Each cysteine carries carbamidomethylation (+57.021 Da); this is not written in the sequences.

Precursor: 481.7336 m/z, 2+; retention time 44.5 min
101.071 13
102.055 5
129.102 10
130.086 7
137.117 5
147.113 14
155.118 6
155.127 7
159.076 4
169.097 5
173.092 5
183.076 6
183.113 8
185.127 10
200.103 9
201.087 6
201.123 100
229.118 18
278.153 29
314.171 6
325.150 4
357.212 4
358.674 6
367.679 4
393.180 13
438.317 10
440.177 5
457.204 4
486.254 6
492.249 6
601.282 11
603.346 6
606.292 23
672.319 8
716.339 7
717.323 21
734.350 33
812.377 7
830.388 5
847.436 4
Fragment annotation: 147.113 y1+ +K, 278.153 y2+ +M, 393.180 y3+ +D, 492.249 y4+ +V, 606.292 y5+ +N, 734.350 y6+ +Q, 367.679 y6++, 847.436 y7+ +L, 229.118 b2+ +N(+0.98)L, 129.102 y1-H2O+, 130.086 y1-NH3+, 716.339 y6-H2O+, 717.323 y6-NH3+, 358.674 y6-H2O++, 201.123 a2+, 457.204 internal-QNVD, 101.071 imm Q
Top hit: N(+0.98)LQNVDMK [99%]
Mods: deamidation on N1
Precursor mass error: -1.3 ppm
Share of listed intensity explained: 68%
Backbone bonds with an ion: 7 of 7
Protein's organism: Homo sapiens

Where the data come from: Origin (species): Homo sapiens. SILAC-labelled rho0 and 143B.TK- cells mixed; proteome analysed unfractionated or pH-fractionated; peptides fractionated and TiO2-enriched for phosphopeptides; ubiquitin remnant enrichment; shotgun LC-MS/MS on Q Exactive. The sample: material: cells; strain: 143B.TK- and its rho0 derivative (mixed); method: SILAC labelling, Q Exactive; silac mix: rho0 cells versus parental 143B.TK- cells. Digestion of the proteins employed trypsin. Peptide fragmentation: HCD.